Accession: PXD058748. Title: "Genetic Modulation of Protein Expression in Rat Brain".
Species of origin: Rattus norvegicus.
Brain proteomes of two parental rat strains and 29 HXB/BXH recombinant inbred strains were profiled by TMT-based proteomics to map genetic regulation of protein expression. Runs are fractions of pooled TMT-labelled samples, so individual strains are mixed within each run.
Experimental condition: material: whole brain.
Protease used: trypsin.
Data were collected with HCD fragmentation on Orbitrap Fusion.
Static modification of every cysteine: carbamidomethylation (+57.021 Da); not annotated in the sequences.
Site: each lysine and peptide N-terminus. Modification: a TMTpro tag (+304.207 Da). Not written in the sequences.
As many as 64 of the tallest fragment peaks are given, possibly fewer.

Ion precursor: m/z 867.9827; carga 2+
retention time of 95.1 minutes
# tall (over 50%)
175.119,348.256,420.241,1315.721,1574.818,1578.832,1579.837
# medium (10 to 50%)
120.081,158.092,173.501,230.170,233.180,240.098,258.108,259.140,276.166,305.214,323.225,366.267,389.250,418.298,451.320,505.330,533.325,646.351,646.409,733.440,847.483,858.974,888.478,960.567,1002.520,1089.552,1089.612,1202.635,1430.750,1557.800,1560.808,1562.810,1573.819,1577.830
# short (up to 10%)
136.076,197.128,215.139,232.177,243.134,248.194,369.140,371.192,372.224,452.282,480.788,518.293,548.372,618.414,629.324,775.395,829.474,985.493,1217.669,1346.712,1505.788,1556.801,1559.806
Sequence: DLLSNLEQEITR (0.99)
Modifications: only the fixed ones
Molecular formula: C68[13C]7H128N18[15N]2O26
Calculated monoisotopic mass: 1733.9484 Da
Share of listed intensity explained: 57%
Backbone bonds with an ion: 11 of 11
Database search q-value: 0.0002
Protein match: mRNA export factor GLE1 (Gle1, Q4KLN4)
Location: 321-332
Order not shown by the fragments: none
Marked peaks: 158.092 = y1-NH3; 175.119 = y1; 197.128 = int. IT-H2O; 215.139 = int. IT; 240.098 = int. EQ-H2O; 243.134 = int. LE; 258.108 = int. EQ; 259.140 = y2-NH3; 276.166 = y2; 305.214 = intact tag; 371.192 = int. LEQ; 372.224 = y3-NH3; 389.250 = y3; 420.241 = b1; 505.330 = a2; 518.293 = y4; 533.325 = b2; 618.414 = a3; 629.324 = y5-NH3; 646.351 = y5; 646.409 = b3; 733.440 = b4; 775.395 = y6; 829.474 = b5-H2O; 847.483 = b5; 858.974 = prec-H2O^2+; 888.478 = y7; 960.567 = b6; 985.493 = y8-NH3; 1002.520 = y8; 1089.552 = y9; 1089.612 = b7; 1202.635 = y10; 1217.669 = b8; 1315.721 = y11; 1346.712 = b9